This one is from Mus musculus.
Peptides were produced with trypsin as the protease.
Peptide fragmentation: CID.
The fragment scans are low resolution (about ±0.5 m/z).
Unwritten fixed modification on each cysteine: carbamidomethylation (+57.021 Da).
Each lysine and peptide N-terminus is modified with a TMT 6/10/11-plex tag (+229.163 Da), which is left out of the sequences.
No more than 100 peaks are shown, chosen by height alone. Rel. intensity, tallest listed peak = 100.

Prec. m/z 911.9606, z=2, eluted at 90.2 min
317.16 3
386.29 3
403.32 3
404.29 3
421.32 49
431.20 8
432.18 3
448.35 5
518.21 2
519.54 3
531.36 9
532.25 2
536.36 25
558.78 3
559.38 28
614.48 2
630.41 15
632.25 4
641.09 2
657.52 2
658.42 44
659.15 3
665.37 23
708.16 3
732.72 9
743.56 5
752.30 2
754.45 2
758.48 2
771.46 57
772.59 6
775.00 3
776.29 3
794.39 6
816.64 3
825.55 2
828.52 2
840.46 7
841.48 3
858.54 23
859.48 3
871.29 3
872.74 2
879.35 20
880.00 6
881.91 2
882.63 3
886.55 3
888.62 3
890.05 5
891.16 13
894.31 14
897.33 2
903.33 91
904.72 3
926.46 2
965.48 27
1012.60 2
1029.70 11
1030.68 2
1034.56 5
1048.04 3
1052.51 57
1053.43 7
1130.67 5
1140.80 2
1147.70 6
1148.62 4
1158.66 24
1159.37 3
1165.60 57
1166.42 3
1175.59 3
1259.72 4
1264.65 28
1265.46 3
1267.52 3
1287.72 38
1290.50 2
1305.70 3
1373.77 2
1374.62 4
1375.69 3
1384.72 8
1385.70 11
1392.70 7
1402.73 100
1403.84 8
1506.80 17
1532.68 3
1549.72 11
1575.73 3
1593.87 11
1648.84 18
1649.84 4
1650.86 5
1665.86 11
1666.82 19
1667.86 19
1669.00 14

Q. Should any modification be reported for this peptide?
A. No modifications to list.

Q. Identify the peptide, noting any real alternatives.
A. {"SNQVLSGNEEDFVR": "99%"}

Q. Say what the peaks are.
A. b11 1402.73, precursor-H2O 2+ 903.33, y10 1165.60, y9 1052.51, b5 771.46, y3 421.32, b4 658.42, b10 1287.72, y11 1264.65, b3 559.38, y8 965.48, y4 536.36, b9 1158.66, b6 858.54, y5 665.37, b13 1648.84, y13 1506.80, a4 630.41, b8 1029.70, b11-NH3 1385.70, b12 1549.72, a3 531.36, b11 isotope 1403.84, b2 431.20, b11-H2O 1384.72, y9 isotope 1053.43, y12 1392.70, b6-H2O 840.46, y6 794.39, b5 isotope 772.59, y9-H2O 1034.56, a9 1130.67, a5 743.56, b13 isotope 1649.84, a10 1259.72, y10 isotope 1166.42, b12-NH3 1532.68, b6 isotope 859.48, y11 isotope 1265.46, b1 317.16, b2 isotope 432.18, y3-NH3 404.29, b8-NH3 1012.60, b5-NH3 754.45, b8 isotope 1030.68

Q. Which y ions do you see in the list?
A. y3, y4, y5, y6, y8, y9, y10, y11, y12 and y13.